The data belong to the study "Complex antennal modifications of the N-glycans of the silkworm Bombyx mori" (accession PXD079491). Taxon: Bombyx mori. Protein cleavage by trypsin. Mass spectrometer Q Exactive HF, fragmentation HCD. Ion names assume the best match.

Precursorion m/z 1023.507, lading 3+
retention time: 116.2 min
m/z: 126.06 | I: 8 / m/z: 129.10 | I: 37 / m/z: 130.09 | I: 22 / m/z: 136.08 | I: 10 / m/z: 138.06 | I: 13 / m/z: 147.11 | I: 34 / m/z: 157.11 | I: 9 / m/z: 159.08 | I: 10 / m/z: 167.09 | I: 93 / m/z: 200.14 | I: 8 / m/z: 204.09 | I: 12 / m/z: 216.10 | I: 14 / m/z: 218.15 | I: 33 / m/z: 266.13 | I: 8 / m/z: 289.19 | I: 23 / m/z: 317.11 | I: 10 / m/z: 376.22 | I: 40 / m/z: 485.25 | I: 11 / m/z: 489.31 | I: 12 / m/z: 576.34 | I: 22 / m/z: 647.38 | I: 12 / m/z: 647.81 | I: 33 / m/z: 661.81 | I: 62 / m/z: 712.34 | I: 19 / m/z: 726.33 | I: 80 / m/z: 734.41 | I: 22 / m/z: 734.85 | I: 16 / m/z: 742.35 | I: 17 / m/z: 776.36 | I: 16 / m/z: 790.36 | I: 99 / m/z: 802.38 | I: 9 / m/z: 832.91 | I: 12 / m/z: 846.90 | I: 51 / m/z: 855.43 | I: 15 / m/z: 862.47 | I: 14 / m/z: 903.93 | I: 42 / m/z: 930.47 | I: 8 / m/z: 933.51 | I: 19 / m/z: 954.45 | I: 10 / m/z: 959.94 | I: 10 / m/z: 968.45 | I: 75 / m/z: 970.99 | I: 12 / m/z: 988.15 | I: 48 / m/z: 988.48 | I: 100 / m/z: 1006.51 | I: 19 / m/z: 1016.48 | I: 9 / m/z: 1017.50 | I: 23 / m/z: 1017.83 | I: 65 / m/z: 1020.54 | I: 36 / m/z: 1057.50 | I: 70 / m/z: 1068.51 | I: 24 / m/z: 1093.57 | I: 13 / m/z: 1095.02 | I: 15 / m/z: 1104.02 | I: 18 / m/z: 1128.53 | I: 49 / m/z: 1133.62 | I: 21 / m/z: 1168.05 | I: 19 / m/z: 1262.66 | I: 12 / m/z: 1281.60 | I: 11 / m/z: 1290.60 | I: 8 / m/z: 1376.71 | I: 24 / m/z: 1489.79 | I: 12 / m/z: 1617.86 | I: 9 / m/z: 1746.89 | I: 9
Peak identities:
147.11 → y1 +K
218.15 → y2 +A
289.19 → y3 +A
376.22 → y4 +S
489.31 → y5 +L
576.34 → y6 +S
647.38 → y7 +A
734.41 → y8 +S
862.47 → y9 +Q
933.51 → y10 +A
1020.54 → y11 +S
1133.62 → y12 +L
1262.66 → y13 +E
1376.71 → y14 +N
1489.79 → y15 +L
1617.86 → y16 +Q
1746.89 → y17 +E
970.99 → y18++ +H(+57.02)
1006.51 → y19++ +A
485.25 → b4
742.35 → b6 +QE
855.43 → b7 +L
1057.50 → b9 +SD
1128.53 → b10 +A
661.81 → b11++ +H(+57.02)
726.33 → b12++ +E
790.36 → b13++ +Q
846.90 → b14++ +L
903.93 → b15++ +N
968.45 → b16++ +E
1068.51 → b18++ +LS
1104.02 → b19++ +A
1168.05 → b20++ +Q
1290.60 → b23++ +SAS
129.10 → y1-H2O
130.09 → y1-NH3
200.14 → y2-H2O
959.94 → b16-NH3++
1016.48 → b17-NH3++
1095.02 → b19-H2O++
1281.60 → b23-H2O++
1017.50 → parent-H2O+++
1017.83 → parent-NH3+++
159.08 → internal SA
216.10 → internal QS
266.13 → internal AH(+57.02)
Top candidate: RQAEQELSDAH(+57.02)EQLNELSAQSASLSAAK
Certainty: 0.90
PTMs: carbamidomethylation on H11 | Monoisotopic mass: 3067.4806 Da | Share of listed intensity explained: 74% | Bonds covered: 22 of 27 | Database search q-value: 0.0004 | Order not shown by the fragments: R1-E4, Q5-E6, S8-D9